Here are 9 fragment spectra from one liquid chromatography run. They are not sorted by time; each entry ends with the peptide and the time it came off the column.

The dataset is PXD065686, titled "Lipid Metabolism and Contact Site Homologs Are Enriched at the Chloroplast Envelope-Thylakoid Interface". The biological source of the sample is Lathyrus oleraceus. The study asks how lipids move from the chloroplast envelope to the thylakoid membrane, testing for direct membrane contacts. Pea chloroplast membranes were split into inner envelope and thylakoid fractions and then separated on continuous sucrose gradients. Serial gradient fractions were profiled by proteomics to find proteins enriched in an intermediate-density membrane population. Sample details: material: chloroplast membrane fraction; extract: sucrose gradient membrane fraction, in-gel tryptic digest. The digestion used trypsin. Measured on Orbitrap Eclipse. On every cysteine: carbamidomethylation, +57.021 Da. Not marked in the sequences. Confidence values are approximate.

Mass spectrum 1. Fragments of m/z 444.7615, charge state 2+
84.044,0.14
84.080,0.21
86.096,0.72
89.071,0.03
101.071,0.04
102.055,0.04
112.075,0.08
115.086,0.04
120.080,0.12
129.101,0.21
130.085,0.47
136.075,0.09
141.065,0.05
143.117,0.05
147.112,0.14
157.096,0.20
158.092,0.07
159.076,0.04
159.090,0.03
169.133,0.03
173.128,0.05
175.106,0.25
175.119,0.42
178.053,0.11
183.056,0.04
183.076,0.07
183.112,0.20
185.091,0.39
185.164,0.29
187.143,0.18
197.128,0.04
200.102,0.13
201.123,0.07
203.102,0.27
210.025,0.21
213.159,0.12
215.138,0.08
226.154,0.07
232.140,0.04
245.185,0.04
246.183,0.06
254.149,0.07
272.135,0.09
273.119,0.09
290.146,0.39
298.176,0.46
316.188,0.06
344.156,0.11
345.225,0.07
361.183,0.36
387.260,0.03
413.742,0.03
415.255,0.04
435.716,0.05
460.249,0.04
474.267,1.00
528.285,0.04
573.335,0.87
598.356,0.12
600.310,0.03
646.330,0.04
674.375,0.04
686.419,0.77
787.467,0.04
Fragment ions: 175.119: y1; 232.140: y2; 345.225: y3; 474.267: y4; 573.335: y5; 686.419: y6; 787.467: y7; 203.102: b2; 316.188: b3; 415.255: b4; 158.092: y1-NH3; 185.091: b2-H2O; 298.176: b3-H2O; 175.106: a2; 387.260: a4; 185.164: internal-LV-CO; 187.143: internal-TL-CO; 197.128: internal-TL-H2O; 213.159: internal-LV; 215.138: internal-TL; 84.044: imm. E-H2O; 86.096: imm. L/I; 102.055: imm. E
Rank 1: TTLVELGR, probability 99%
Retention time: 33.5 min

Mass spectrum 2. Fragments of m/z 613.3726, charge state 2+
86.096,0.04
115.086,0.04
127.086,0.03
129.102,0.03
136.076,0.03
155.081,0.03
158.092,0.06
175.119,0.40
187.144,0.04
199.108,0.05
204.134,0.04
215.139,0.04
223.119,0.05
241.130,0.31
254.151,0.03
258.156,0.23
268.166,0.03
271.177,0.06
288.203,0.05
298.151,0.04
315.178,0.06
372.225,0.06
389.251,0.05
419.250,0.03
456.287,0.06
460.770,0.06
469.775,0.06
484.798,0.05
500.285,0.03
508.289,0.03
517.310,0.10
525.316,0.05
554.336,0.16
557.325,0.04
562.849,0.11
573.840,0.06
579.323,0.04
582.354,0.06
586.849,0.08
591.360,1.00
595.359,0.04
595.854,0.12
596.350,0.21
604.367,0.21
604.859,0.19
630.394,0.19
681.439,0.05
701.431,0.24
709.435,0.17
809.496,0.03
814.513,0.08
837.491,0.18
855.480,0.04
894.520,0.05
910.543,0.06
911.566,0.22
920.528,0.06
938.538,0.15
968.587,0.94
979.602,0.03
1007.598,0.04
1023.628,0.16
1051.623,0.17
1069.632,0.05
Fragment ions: 175.119: y1; 288.203: y2; 389.251: y3; 517.310: y4; 630.394: y5; 701.431: y6; 814.513: y7; 911.566: y8; 456.287: y8(2+); 968.587: y9; 484.798: y9(2+); 562.849: y10(2+); 258.156: b2; 315.178: b3; 525.316: b5; 596.350: b6; 709.435: b7; 837.491: b8; 419.250: b8(2+); 938.538: b9; 469.775: b9(2+); 1051.623: b10; 158.092: y1-NH3; 271.177: y2-NH3; 372.225: y3-NH3; 500.285: y4-NH3; 554.336: y10-NH3(2+); 241.130: b2-NH3; 298.151: b3-NH3; 508.289: b5-NH3; 579.323: b6-NH3; 920.528: b9-H2O; 460.770: b9-H2O(2+); 681.439: a7; 809.496: a8; 910.543: a9; 1023.628: a10; 604.367: parent-H2O(2+); 604.859: parent-NH3(2+); 127.086: internal-GP-CO; 155.081: internal-GP; 187.144: internal-TL-CO; 215.139: internal-TL; 268.166: internal-GPL; 86.096: imm. L/I
Rank 1: TRGPLALQTLR, probability 99%
Retention time: 42.3 min

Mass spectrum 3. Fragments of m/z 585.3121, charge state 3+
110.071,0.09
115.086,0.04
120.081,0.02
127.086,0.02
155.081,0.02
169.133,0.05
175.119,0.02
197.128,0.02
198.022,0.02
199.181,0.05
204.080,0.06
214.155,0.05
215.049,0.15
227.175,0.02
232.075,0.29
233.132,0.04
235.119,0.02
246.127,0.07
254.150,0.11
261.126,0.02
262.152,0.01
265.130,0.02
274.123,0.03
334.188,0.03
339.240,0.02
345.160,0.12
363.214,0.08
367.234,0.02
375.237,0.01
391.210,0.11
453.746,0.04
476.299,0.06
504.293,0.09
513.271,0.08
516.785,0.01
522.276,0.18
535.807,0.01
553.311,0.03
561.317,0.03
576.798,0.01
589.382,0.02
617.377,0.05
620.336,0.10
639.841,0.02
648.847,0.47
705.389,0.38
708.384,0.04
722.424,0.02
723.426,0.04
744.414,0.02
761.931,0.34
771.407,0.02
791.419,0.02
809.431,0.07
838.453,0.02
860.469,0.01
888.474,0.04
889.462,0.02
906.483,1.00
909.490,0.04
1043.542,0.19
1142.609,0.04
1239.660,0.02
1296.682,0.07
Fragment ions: 175.119: y1; 262.152: y2; 375.237: y3; 561.317: y4; 708.384: y5; 809.431: y6; 906.483: y7; 453.746: y7(2+); 1043.542: y8; 522.276: y8(2+); 1142.609: y9; 1239.660: y10; 620.336: y10(2+); 1296.682: y11; 648.847: y11(2+); 705.389: y12(2+); 761.931: y13(2+); 232.075: b2; 345.160: b3; 791.419: y6-H2O; 888.474: y7-H2O; 889.462: y7-NH3; 513.271: y8-H2O(2+); 639.841: y11-H2O(2+); 204.080: a2; 127.086: internal-GP-CO; 155.081: internal-GP; 169.133: internal-PV-CO; 197.128: internal-PV; 199.181: internal-LI-CO; 227.175: internal-LI; 235.119: internal-HP; 246.127: internal-CL-CO; 254.150: internal-GPV; 274.123: internal-CL; 334.188: internal-PVH; 367.234: internal-IGPV; 391.210: internal-GPVH; 110.071: imm. H; 120.081: imm. F
Rank 1: ACLIGPVHPTFWLSR, probability 99%
Retention time: 85.5 min

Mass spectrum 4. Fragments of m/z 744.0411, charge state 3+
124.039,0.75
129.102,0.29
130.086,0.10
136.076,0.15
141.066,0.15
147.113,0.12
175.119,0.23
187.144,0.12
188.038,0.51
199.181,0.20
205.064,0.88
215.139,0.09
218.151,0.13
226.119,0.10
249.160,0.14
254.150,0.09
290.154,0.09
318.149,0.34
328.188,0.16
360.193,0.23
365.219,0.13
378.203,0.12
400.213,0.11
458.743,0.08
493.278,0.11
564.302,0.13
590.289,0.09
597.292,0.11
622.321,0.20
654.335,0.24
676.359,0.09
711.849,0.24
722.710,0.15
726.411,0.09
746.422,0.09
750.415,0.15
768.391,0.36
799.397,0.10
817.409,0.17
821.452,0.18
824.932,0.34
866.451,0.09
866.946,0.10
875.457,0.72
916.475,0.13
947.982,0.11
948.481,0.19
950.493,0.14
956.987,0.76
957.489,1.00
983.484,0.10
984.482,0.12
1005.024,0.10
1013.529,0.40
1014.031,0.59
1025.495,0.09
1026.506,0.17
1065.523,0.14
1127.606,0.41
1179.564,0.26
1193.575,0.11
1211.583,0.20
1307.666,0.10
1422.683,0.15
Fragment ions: 147.113: y1; 218.151: y2; 365.219: y3; 493.278: y4; 622.321: y5; 750.415: y6; 821.452: y7; 950.493: y8; 1065.523: y9; 1179.564: y10; 590.289: y10(2+); 1307.666: y11; 654.335: y11(2+); 1422.683: y12; 711.849: y12(2+); 768.391: y13(2+); 824.932: y14(2+); 875.457: y15(2+); 956.987: y16(2+); 1013.529: y17(2+); 205.064: b2; 318.149: b3; 129.102: y1-H2O; 130.086: y1-NH3; 866.451: y15-H2O(2+); 866.946: y15-NH3(2+); 947.982: y16-H2O(2+); 948.481: y16-NH3(2+); 1005.024: y17-NH3(2+); 141.066: b2-CH4SO; 254.150: b3-CH4SO; 290.154: a3; 722.710: parent-CH4SO(3+); 187.144: internal-TL-CO; 215.139: internal-TL; 360.193: internal-IYT-H2O; 378.203: internal-IYT; 136.076: imm. Y; 957.489: y16(2+)+i; 1014.031: y17(2+)+i
Rank 1: GM[Oxidation]IYTLLDKNDEAKEQFAK, probability 99%
Retention time: 56.2 min

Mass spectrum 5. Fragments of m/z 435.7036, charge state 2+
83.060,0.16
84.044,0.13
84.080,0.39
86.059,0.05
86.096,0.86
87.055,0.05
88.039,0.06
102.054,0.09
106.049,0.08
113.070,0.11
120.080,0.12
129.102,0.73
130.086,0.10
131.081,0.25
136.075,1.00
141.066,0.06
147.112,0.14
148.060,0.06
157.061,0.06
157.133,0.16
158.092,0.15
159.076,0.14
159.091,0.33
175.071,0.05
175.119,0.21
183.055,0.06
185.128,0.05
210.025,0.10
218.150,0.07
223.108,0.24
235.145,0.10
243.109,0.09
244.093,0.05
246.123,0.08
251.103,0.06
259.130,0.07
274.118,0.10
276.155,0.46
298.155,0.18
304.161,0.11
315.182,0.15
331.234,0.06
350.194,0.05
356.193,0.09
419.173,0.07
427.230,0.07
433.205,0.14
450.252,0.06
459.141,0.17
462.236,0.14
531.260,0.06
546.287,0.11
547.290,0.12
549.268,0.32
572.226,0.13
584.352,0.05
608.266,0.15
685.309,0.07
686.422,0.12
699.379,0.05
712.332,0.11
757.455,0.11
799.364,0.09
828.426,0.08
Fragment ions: 148.060: y1; 276.155: y2; 462.236: y3; 549.268: y4; 712.332: y5; 799.364: y6; 159.076: b2; 259.130: y2-NH3; 531.260: y4-H2O; 141.066: b2-H2O; 131.081: a2; 84.044: imm. E-H2O; 84.080: imm. K-NH3; 102.054: imm. E; 136.075: imm. Y; 159.091: imm. W
Rank 1: ASYSWKE, probability 99%
Probably mixed in: LANQIIAK, 2+, precursor 435.77. Ions: 147.112: y1; 185.128: b2; 218.150: y2; 331.234: y3; 427.230: b4; 686.422: y6; 757.455: y7
Retention time: 23.9 min

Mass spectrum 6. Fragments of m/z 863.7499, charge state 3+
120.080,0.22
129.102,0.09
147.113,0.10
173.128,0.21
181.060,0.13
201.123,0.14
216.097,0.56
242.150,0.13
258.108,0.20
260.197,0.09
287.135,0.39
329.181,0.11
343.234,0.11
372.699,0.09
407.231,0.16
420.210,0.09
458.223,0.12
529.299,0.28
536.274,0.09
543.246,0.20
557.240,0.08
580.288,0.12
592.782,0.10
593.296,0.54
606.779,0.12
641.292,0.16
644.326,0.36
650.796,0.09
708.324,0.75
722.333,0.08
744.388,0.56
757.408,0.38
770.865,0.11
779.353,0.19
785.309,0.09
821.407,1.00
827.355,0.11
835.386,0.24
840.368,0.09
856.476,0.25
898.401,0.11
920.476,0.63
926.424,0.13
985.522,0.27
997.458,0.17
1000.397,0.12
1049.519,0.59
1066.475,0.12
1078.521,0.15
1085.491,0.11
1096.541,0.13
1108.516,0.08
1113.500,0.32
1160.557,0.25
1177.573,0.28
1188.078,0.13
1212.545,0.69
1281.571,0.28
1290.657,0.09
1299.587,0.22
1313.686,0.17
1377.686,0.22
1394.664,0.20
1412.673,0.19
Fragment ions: 147.113: y1; 260.197: y2; 407.231: y3; 536.274: y4; 593.296: y5; 708.324: y6; 821.407: y7; 920.476: y8; 1049.519: y9; 1177.573: y10; 1290.657: y11; 1377.686: y12; 1078.521: y19(2+); 216.097: b2; 287.135: b3; 840.368: b8; 1000.397: b9; 557.240: b10(2+); 1212.545: b11; 606.779: b11(2+); 1299.587: b12; 1412.673: b13; 770.865: b14(2+); 835.386: b15(2+); 129.102: y1-H2O; 343.234: y3-CH4SO; 529.299: y5-CH4SO; 644.326: y6-CH4SO; 757.408: y7-CH4SO; 856.476: y8-CH4SO; 985.522: y9-CH4SO; 1160.557: y10-NH3; 580.288: y10-H2O(2+); 1313.686: y12-CH4SO; 1281.571: b12-H2O; 641.292: b12-H2O(2+); 1394.664: b13-H2O; 173.128: internal-SL-CO; 201.123: internal-SL; 242.150: internal-LQ; 258.108: internal-QE; 329.181: internal-SLQ; 458.223: internal-SLQE; 722.333: internal-PDHCLV; 120.080: imm. F
Rank 1: SQAFGPDHCLVSLQEVLDGEM[Oxidation]LK, probability 99%
Retention time: 95.4 min

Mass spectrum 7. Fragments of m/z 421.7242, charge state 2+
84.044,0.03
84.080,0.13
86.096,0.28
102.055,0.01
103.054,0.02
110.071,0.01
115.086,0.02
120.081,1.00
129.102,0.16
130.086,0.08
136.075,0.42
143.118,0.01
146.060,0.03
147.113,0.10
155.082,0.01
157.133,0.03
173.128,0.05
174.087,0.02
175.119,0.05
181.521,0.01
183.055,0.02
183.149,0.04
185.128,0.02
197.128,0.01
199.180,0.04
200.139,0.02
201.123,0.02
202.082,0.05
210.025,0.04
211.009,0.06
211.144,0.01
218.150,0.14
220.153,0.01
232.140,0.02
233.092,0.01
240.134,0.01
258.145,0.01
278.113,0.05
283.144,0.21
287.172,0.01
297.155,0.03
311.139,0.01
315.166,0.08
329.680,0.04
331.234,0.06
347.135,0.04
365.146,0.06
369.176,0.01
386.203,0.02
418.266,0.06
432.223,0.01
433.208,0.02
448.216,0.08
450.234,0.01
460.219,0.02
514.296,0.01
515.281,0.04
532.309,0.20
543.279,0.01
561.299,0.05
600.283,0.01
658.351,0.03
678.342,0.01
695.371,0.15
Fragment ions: 147.113: y1; 218.150: y2; 331.234: y3; 418.266: y4; 532.309: y5; 695.371: y6; 311.139: b2; 129.102: y1-H2O; 130.086: y1-NH3; 200.139: y2-H2O; 201.123: y2-NH3; 514.296: y5-H2O; 515.281: y5-NH3; 258.145: y5-NH3(2+); 678.342: y6-NH3; 283.144: a2; 157.133: internal-LA-CO; 174.087: internal-NS-CO; 185.128: internal-LA; 202.082: internal-NS; 278.113: internal-YN; 297.155: internal-NSL-H2O; 315.166: internal-NSL; 347.135: internal-YNS-H2O; 365.146: internal-YNS; 386.203: internal-NSLA; 84.080: imm. K-NH3; 86.096: imm. L/I; 120.081: imm. F; 136.075: imm. Y
Rank 1: FYNSLAK, probability 99%
Retention time: 24.4 min

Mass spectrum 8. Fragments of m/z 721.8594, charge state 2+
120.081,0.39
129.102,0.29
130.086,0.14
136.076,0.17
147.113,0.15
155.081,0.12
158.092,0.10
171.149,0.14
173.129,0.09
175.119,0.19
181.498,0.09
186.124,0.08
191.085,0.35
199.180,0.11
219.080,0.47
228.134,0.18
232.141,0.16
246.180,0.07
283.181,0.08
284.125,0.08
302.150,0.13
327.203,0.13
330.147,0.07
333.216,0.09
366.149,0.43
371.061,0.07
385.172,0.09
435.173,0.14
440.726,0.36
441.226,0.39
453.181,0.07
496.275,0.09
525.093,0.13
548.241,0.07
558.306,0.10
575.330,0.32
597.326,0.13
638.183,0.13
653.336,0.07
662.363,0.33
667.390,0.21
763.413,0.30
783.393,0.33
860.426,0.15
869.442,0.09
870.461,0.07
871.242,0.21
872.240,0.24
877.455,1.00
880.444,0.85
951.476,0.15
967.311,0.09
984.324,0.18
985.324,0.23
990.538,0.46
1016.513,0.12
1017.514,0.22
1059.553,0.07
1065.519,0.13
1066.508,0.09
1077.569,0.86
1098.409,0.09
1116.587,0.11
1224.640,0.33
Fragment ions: 175.119: y1; 232.141: y2; 575.330: y5; 662.363: y6; 763.413: y7; 877.455: y8; 990.538: y9; 1077.569: y10; 1224.640: y11; 219.080: b2; 366.149: b3; 453.181: b4; 158.092: y1-NH3; 558.306: y5-NH3; 860.426: y8-NH3; 1059.553: y10-H2O; 155.081: b2-CH4SO; 302.150: b3-CH4SO; 435.173: b4-H2O; 191.085: a2; 228.134: internal-IN; 120.081: imm. F
Rank 1: M[Oxidation]AFSINTSPFVGR, probability 99%
Retention time: 75.5 min

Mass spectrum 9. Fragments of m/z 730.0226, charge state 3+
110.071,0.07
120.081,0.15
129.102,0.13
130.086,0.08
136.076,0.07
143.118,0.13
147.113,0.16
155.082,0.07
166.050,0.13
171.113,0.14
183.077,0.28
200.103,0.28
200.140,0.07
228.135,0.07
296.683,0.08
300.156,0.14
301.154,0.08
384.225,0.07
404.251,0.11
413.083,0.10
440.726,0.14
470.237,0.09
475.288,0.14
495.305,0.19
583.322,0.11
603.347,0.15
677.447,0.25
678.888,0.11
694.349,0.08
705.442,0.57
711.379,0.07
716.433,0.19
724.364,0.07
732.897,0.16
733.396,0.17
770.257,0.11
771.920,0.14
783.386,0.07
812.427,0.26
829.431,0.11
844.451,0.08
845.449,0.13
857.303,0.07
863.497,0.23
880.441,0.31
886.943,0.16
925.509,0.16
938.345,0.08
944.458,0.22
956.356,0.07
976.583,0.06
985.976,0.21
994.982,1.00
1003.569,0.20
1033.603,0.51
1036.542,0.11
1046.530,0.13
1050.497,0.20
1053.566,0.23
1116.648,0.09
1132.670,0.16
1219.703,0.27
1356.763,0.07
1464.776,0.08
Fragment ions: 147.113: y1; 404.251: y4; 475.288: y5; 603.347: y6; 716.433: y7; 863.497: y8; 976.583: y9; 1033.603: y10; 1132.670: y11; 1219.703: y12; 1356.763: y13; 678.888: y13(2+); 771.920: y15(2+); 829.431: y16(2+); 886.943: y17(2+); 944.458: y18(2+); 994.982: y19(2+); 200.103: b2; 301.154: b3; 129.102: y1-H2O; 130.086: y1-NH3; 985.976: y19-H2O(2+); 1050.497: y20-NH3(2+); 183.077: b2-NH3; 143.118: internal-GL-CO; 171.113: internal-GL; 110.071: imm. H; 120.081: imm. F
Rank 1: AQTDDDGEHSVGLFLQASGIK, probability 99%
Retention time: 79.5 min